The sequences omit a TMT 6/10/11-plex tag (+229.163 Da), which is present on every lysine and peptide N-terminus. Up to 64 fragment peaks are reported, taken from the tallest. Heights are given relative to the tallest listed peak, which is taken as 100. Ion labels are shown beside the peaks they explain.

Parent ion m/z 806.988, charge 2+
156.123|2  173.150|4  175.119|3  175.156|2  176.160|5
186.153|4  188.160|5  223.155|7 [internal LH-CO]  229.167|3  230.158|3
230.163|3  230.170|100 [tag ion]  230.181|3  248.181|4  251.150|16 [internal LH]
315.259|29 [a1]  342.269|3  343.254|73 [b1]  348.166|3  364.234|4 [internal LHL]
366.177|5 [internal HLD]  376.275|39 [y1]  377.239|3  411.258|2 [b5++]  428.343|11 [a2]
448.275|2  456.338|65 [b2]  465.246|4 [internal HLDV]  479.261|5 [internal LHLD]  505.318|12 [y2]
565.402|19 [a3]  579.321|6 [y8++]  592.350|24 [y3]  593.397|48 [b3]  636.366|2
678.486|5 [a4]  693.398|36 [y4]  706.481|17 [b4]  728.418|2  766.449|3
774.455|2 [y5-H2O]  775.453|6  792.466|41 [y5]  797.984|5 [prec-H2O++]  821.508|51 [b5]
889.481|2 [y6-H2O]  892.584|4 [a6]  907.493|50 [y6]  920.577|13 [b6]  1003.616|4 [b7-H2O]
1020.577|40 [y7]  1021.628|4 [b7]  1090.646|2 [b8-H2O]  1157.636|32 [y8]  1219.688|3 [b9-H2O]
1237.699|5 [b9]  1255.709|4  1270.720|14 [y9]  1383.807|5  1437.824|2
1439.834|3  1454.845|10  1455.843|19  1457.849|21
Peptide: LLHLDVTSEK
Conf.: 0.99
Calculated mass: 1611.9602 Da | Bonds covered: 9 of 9 | From protein: GH26015p (Dmel\CG8888, Q7K3N4) | Organism: Drosophila melanogaster | Order not fixed by the main ion series: none

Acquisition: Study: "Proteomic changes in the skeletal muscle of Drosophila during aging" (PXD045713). The sample was sourced from Drosophila melanogaster. Conditions of this sample: run type: fraction series; strain: w1118; material: thorax (skeletal muscle), male; mixed conditions: age 1 week and 8 weeks; fraction: 3. The protease here was trypsin. Instrument: Orbitrap Fusion; fragmentation: HCD.